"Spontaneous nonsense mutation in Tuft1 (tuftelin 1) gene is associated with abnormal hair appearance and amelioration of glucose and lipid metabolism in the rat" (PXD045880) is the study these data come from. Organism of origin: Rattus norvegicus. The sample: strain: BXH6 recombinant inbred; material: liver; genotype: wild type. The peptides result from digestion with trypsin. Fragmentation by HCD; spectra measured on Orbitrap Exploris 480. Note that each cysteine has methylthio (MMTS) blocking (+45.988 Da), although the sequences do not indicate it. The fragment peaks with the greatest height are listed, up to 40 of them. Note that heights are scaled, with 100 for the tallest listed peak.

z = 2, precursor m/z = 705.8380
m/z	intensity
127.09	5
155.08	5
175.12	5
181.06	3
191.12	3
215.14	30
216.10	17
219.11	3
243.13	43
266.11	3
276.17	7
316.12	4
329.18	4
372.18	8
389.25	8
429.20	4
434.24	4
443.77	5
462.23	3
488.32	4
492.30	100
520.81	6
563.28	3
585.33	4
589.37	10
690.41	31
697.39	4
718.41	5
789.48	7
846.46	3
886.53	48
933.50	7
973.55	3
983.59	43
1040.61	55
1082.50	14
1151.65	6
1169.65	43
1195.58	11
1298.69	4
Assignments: y1+ +R = 175.12; y2+ +T = 276.17; y3+ +I = 389.25; y6+ +SLE = 718.41; y7+ +Q = 846.46; y8+ +S = 933.50; y9+ +C = 1082.50; y10+ +L = 1195.58; b2+ +SQ = 216.10; b3+ +L = 329.18
Plausible peptides:
1. SQLCSQSLEITR (probable, 90%)
PTMs: only the fixed ones
Calculated monoisotopic mass: 1409.6643 Da
Precursor error: -2.0 ppm
Explained intensity: 14%
Protein match: General vesicular transport factor p115 (Uso1, P41542)
Position in protein: 799-810
Taxon: Rattus norvegicus
Another precursor seems to contribute: LEEGPPVTTVLTR/2 at m/z 706.40, with b2+ = 243.13; b3+ = 372.18; b4+ = 429.20; y4+ = 488.32; y5+ = 589.37; y6+ = 690.41; y7+ = 789.48; y8+ = 886.53; y9+ = 983.59; y10+ = 1040.61; y11+ = 1169.65; y12+ = 1298.69